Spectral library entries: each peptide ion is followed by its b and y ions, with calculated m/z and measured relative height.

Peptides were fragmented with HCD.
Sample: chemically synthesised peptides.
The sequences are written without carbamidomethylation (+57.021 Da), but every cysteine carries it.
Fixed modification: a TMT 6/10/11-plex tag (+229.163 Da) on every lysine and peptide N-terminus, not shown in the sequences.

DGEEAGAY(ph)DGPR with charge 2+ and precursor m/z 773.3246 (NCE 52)
- 329.19 100% [y3]
- 175.12 56% [y1]
- 345.20 28% [b1]
- 531.26 26% [b3]
- 660.30 25% [b4]
- 788.36 16% [b6]
- 272.17 14% [y2]
- 402.22 12% [b2]
- 731.34 9% [b5]
- 859.40 4% [b7]
- 444.22 2% [y4]

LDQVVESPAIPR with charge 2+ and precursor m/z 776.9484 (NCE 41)
- 458.28 100% [b2]
- 685.41 84% [b4]
- 586.34 77% [b3]
- 272.17 64% [y2]
- 640.38 59% [y6]
- 784.48 41% [b5]
- 1095.62 37% [y10]
- 913.52 36% [b6]
- 175.12 29% [y1]
- 343.25 29% [b1]
- 553.35 29% [y5]
- 1000.55 27% [b7]
- 868.49 19% [y8]
- 1210.64 18% [y11]
- 769.42 12% [y7]
- 967.56 12% [y9]
- 1168.64 11% [b9]
- 385.26 8% [y3]
- 1097.60 3% [b8]
- 456.29 2% [y4]

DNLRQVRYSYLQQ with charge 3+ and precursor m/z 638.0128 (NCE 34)
- 147.08 100% [y1]
- 345.20 84% [b1]
- 784.42 84% [y12++]
- 819.45 66% [b11++]
- 883.48 57% [b12++]
- 762.91 52% [b10++]
- 364.72 48% [b4++]
- 459.24 25% [b2]
- 556.33 25% [b7++]
- 681.38 25% [b9++]
- 428.75 18% [b5++]
- 572.32 18% [b3]
- 1184.61 18% [y9]
- 275.14 16% [y2]
- 727.40 14% [y11++]
- 478.28 11% [b6++]
- 670.86 9% [y10++]

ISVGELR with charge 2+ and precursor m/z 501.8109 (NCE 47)
- 175.12 100% [y1]
- 288.20 89% [y2]
- 430.29 45% [b2]
- 586.38 38% [b4]
- 343.25 34% [b1]
- 715.42 21% [b5]
- 529.35 17% [b3]
- 660.37 14% [y6]
- 474.27 5% [y4]
- 573.34 4% [y5]
- 417.25 2% [y3]

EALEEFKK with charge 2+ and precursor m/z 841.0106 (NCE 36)
- 359.21 100% [b1]
- 430.25 84% [b2]
- 376.28 73% [y1]
- 880.60 65% [y3]
- 1009.64 65% [y4]
- 672.38 63% [b4]
- 801.42 63% [b5]
- 543.33 62% [b3]
- 1138.69 60% [y5]
- 1322.81 59% [y7]
- 661.91 48% [y7++]
- 733.53 44% [y2]
- 1251.77 41% [y6]
- 1305.75 34% [b7]
- 505.33 32% [y4++]
- 653.38 24% [b7++]
- 948.49 24% [b6]
- 569.85 14% [y5++]
- 626.39 14% [y6++]